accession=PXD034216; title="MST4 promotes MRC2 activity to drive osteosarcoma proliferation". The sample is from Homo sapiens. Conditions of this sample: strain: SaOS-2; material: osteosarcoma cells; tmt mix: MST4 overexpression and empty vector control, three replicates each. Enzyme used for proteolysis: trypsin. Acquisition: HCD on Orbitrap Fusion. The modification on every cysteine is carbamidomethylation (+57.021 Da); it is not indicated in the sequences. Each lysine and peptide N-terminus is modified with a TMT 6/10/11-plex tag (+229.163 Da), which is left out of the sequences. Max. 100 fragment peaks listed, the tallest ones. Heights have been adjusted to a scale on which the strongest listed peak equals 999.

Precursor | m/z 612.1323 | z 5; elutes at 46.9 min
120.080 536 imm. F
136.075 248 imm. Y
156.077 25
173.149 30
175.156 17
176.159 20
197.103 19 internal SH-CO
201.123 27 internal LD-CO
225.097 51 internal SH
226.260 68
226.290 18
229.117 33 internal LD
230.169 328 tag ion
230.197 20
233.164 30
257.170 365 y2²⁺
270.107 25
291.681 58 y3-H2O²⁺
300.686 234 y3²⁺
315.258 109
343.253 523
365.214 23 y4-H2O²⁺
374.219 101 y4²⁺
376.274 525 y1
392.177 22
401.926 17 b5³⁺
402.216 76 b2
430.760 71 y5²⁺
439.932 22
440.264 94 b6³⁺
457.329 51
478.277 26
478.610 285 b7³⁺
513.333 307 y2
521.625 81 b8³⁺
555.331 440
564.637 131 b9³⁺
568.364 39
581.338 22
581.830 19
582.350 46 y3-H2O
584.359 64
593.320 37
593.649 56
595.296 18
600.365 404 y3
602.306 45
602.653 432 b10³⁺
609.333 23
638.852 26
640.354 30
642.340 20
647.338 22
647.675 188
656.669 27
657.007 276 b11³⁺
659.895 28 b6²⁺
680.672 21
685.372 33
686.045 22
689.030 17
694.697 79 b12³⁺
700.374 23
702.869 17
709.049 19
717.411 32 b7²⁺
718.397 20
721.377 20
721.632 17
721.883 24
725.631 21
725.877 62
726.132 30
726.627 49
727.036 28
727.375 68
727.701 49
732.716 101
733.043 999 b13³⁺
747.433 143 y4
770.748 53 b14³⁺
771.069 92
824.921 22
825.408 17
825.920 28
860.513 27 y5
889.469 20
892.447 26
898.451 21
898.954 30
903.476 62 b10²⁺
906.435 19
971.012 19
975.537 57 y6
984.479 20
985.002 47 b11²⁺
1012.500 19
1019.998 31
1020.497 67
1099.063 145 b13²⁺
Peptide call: GDSKKDDEENYLDLFSHK (99%)
PTMs: only the fixed ones | Molecular formula: C124[13C]16H218N28[15N]4O43 | Bonds covered: 14 of 17 | Precursor neutral mass: 3055.625 Da